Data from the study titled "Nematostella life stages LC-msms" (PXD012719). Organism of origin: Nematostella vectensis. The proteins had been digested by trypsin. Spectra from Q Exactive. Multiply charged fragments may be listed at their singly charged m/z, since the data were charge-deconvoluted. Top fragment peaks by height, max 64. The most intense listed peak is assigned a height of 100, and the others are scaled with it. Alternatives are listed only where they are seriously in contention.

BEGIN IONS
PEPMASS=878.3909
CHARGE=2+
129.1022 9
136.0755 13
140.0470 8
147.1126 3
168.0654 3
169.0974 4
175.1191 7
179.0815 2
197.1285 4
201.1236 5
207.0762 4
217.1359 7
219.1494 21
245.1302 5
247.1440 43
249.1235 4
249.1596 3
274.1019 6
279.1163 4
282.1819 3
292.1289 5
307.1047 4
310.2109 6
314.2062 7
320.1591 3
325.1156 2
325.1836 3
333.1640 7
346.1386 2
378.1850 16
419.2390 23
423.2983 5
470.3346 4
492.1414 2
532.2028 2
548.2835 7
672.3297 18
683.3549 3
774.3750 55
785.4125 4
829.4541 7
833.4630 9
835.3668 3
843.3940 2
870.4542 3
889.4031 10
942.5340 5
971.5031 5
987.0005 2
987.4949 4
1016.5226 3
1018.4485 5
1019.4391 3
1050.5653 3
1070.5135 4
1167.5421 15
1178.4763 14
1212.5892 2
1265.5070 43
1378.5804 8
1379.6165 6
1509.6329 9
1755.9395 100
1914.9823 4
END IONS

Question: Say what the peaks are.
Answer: 175.12 [y1]; 419.24 [y3]; 548.28 [y4]; 774.38 [y6]; 889.40 [y7]; 1018.45 [y8]; 1178.48 [y9]; 1265.51 [y10]; 1378.58 [y11]; 1509.63 [y12]; 247.14 [b2]; 378.19 [b3]; 219.15 [a2]; 201.12 [internal-LS]; 217.14 [internal-ML-CO]; 245.13 [internal-ML]; 279.12 [internal-FM]; 492.14 [internal-SC(+57.02)ED]

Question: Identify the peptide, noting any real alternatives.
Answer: VFMLSC(+57.02)EDPEEPFR [0.99]

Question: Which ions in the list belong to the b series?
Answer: b2 and b3.

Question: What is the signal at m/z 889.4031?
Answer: The signal at m/z 889.4031 corresponds to y7, namely the last 7 residues (DPEEPFR), charge 1+.

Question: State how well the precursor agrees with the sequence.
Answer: The mass error is +1.6 ppm, as the calculated m/z is 878.3895.

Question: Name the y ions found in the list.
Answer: y1, y3, y4, y6, y7, y8, y9, y10, y11 and y12.